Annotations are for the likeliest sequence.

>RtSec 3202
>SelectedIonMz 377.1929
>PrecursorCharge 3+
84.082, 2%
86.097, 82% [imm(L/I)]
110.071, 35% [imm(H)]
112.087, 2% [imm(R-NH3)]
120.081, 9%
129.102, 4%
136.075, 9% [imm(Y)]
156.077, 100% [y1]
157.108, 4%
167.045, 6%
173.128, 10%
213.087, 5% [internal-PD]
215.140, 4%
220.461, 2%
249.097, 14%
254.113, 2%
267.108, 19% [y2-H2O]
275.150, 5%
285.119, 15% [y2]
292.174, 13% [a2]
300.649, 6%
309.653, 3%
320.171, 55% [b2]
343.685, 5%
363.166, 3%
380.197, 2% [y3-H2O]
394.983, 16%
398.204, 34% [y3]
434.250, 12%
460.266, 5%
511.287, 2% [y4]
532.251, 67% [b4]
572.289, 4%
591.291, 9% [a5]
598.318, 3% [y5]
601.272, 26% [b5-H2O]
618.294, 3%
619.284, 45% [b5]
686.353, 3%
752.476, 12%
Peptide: RYPDSILEH (very high, 99%)
Chemical formula: C50H76N14O16; Intensity explained: 80%; Cleavages seen: 6 of 8; Protein: DNA replication licensing factor MCM4 (MCM4, P33991); Residues: 248-256; Species: Homo sapiens; Order taken from the database: R1-Y2, P3-D4

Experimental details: Organism(s): Homo sapiens. Conditions of this sample: extract: MHC class I immunoprecipitated peptides. Sample preparation did not include digestion with a protease. Instrument used: orbitrap.